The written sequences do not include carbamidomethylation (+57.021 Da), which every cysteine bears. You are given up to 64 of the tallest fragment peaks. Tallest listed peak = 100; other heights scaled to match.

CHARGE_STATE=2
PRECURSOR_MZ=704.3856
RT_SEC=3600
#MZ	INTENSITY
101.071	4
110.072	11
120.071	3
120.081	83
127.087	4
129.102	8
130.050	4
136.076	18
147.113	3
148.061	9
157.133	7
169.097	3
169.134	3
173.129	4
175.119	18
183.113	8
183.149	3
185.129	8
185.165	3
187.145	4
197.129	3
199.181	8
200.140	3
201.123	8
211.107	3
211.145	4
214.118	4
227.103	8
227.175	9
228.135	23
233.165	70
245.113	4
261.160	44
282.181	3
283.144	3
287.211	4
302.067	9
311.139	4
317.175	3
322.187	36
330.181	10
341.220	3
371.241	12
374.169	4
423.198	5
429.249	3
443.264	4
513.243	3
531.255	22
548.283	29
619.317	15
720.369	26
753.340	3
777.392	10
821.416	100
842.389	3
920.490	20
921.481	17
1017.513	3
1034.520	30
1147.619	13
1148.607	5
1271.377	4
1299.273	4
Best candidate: FLLNVTTAPEFR
Confidence in the match: firm
Calculated monoisotopic mass: 1406.7558 Da
Error: +0.6 ppm
Explained intensity: 73%
Bond coverage: 9 of 11
Protein match: Cytochrome b-c1 complex subunit 2, mitochondrial (Uqcrc2, Q9DB77)
Taxon: Mus musculus
Specificity: one end was not made by the enzyme
Peak labels: y(7) 821.416, immonium F 120.081, a(2) 233.165, b(2) 261.160, y(2) 322.187, y(9) 1034.520, y(4) 548.283, y(6) 720.369, int LN 228.135, y(4)-NH3 531.255, y(8) 920.490, y(1) 175.119, y(5) 619.317, y(10) 1147.619, int LL 227.175, int LL-CO 199.181, int VT 201.123, int VT-H2O 183.113, int PE 227.103, int PEF 374.169, int VT-CO 173.129, int NV 214.118, int LLN 341.220, int AP 169.097, int LN-CO 200.140

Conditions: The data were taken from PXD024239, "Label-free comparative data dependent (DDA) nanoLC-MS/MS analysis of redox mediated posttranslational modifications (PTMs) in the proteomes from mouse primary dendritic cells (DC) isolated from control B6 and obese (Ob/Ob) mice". Source species: Mus musculus. Protease: trypsin. MS used: Q Exactive HF.